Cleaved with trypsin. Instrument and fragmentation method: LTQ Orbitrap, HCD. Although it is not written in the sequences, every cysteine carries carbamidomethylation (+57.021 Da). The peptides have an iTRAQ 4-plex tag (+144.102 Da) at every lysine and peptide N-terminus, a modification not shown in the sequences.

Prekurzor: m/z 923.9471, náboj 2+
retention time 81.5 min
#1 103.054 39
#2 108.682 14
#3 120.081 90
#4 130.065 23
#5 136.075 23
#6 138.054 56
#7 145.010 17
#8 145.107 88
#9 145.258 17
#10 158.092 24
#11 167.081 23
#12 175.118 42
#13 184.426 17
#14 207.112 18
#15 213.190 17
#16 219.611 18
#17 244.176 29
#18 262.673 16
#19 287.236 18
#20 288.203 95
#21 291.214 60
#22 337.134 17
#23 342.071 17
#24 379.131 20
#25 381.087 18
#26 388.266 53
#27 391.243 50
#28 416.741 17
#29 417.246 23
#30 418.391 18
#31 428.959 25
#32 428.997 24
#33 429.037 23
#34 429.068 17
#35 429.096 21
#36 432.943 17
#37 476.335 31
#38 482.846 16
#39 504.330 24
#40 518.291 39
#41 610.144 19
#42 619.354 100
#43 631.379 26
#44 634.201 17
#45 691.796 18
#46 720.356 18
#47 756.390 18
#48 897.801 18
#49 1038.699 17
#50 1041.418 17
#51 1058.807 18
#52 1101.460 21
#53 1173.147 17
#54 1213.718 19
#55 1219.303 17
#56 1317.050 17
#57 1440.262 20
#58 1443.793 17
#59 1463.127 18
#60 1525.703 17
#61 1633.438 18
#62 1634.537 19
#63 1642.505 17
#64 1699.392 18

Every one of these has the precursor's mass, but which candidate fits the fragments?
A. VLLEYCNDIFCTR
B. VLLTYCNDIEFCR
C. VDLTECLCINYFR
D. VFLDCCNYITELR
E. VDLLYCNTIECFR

Answer: D
Totals of matched b and y ions: 2 for A, 2 for B, 3 for C, 9 for D and 3 for E.

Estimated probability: 99%
Marked peaks: immonium F = 120.081; immonium Y = 136.075; y1-NH3 = 158.092; y1 = 175.118; b1 = 244.176; y2 = 288.203; b2 = 391.243; y3 = 417.246; a3 = 476.335; b3 = 504.330; y4 = 518.291; b4 = 619.354; y5 = 631.379